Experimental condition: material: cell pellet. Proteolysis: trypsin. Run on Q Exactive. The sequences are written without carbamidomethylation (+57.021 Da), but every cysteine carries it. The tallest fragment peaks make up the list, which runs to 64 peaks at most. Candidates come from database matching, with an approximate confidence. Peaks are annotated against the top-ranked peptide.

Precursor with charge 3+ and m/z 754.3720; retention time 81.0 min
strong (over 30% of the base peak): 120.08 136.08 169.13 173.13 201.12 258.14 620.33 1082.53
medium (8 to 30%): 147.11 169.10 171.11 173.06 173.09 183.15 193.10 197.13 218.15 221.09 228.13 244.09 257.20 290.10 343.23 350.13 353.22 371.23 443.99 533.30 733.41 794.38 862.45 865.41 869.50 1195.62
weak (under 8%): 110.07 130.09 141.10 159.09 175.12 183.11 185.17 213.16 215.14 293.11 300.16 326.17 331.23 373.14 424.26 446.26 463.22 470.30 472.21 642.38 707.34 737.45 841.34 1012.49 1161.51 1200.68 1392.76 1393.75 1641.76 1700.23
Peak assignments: 175.12 y1 +R | 794.38 y7 | 1012.49 y9 +FA | 173.06 b2 +DG | 244.09 b3 +A | 373.14 b4 +E | 472.21 b5 +V | 120.08 Imm-F
Potential peptides:
1. DGAEVITPAFTFFASTSCIAR [90%]
Theoretical neutral mass: 2260.0834 Da
Backbone bonds with an ion: 7 of 20
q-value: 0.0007
Protein match: Pleiotropic regulatory protein (HMPREF9195_00283, A0AA87NSC9)
Protein positions: 75-95
Observed mass: 2260.094 Da
Order not shown by the fragments: D1-G2, I6-F12, F13-A14, S15-A20
Another precursor seems to contribute: SIGLVTALNPVLGYEISSDIAK (3+, m/z 754.09): 147.11 y1 | 201.12 b2 | 218.15 y2 | 258.14 b3 | 331.23 y3 | 371.23 b4 | 446.26 y4 | 470.30 b5 | 533.30 y5 | 620.33 y6 | 733.41 y7 | 862.45 y8 | 1082.53 y10 | 1195.62 y11